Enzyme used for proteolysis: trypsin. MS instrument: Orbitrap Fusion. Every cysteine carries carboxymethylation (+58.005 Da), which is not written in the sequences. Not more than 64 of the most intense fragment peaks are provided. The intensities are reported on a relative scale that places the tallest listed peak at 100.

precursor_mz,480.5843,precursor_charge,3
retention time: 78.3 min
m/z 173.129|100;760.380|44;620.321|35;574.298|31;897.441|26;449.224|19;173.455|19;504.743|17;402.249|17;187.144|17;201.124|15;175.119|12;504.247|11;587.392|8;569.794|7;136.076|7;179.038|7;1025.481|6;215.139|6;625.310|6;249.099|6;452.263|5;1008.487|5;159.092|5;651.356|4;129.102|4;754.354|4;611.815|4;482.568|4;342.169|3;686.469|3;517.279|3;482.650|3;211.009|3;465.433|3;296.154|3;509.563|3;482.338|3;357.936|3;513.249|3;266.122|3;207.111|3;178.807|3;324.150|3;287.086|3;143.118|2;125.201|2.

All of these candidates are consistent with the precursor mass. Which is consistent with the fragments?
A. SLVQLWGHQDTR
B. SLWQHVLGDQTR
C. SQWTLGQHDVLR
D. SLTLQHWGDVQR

D - SLTLQHWGDVQR. Matched fragment ions of the b and y series: 3 for A, 3 for B, 1 for C and 11 for D.

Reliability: secure
Assigned peaks:
159.092,imm W
173.129,a2
175.119,y1
187.144,internal-LT-CO
201.124,b2
215.139,internal-LT
296.154,internal-HW-CO
324.150,internal-HW
402.249,y3
449.224,y7++
504.247,y8-H2O++
504.743,y8-NH3++
513.249,y8++
517.279,y4
569.794,y9++
574.298,y5
611.815,y10-NH3++
620.321,y10++
760.380,y6
897.441,y7
1008.487,y8-NH3